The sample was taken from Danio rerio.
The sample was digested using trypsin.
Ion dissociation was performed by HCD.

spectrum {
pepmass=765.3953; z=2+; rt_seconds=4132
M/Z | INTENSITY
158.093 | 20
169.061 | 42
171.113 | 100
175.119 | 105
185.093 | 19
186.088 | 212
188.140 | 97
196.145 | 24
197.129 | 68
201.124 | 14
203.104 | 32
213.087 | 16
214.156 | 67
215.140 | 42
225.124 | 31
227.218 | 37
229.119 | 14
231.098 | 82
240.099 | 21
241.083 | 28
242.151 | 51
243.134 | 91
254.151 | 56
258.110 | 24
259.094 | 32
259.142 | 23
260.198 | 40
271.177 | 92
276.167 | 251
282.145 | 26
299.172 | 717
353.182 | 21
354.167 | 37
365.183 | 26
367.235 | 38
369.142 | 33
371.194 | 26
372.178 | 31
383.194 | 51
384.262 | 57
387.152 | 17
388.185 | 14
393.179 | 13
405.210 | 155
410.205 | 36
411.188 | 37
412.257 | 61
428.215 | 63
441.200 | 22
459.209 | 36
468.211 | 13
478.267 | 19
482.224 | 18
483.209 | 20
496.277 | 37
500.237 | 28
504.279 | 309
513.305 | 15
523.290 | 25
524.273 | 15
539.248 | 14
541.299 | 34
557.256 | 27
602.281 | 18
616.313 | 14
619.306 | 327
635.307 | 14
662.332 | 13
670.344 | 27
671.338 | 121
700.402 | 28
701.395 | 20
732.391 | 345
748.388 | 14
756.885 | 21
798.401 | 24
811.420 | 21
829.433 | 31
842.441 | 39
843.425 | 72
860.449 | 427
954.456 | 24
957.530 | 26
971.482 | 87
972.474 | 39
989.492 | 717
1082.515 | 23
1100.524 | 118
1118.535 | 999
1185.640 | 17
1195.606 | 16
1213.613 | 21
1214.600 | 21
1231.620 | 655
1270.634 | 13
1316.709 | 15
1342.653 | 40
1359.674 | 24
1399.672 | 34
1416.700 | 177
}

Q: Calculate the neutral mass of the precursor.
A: It is 1528.776 Da, since (m/z − 1.00728) × 2 gives that value.

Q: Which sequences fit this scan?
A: IGQLEEQLDVETR
Certainty: confident, 99%
Other possibilities: none in contention

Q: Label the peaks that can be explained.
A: 1118.535: y(9), 989.492: y(8), 299.172: b(3), 1231.620: y(10), 860.449: y(7), 732.391: y(6), 619.306: y(5), 504.279: y(4), 276.167: y(2), 186.088: int. GQ, 1416.700: y(12), 405.210: y(3), 671.338: y(11)-H2O(2+), 1100.524: y(9)-H2O, 175.119: y(1), 171.113: b(2), 271.177: a(3), 243.134: int. LE, 971.482: y(8)-H2O, 231.098: int. ET, 843.425: y(7)-NH3, 214.156: int. QL-CO, 428.215: int. GQLE, 412.257: b(4), 384.262: a(4), 242.151: int. QL, 215.140: int. LE-CO, 1342.653: y(11)-NH3, 842.441: y(7)-H2O, 972.474: y(8)-NH3, 354.167: int. LEE-H2O, 541.299: b(5), 1399.672: y(12)-NH3, 369.142: int. EEQ-H2O, 259.094: int. EE, 203.104: int. ET-CO, 225.124: int. LE-H2O, 372.178: int. LEE, 241.083: int. EE-H2O, 500.237: int. QLEE, 670.344: b(6), 282.145: b(3)-NH3, 371.194: int. QLE, 523.290: b(5)-H2O, 798.401: b(7), 1359.674: y(11), 258.110: int. EQ, 259.142: y(2)-NH3, 756.885: p-NH3(2+), 1214.600: y(10)-NH3, 240.099: int. EQ-H2O, 1213.613: y(10)-H2O, 353.182: int. QLE-H2O, 158.093: y(1)-NH3, 602.281: y(5)-NH3, 387.152: int. EEQ, 213.087: int. ET-H2O, 524.273: b(5)-NH3, 513.305: a(5), 616.313: y(10)(2+), 229.119: int. LD, 388.185: y(3)-NH3, 201.124: int. LD-CO

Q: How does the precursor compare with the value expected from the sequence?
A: Referenced to the computed m/z of 765.3939, the error is +1.8 ppm.

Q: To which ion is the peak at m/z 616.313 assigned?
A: Ion: y(10)(2+). m/z: 616.313. Corresponds to the last 10 residues (LEEQLDVETR), charge 2+.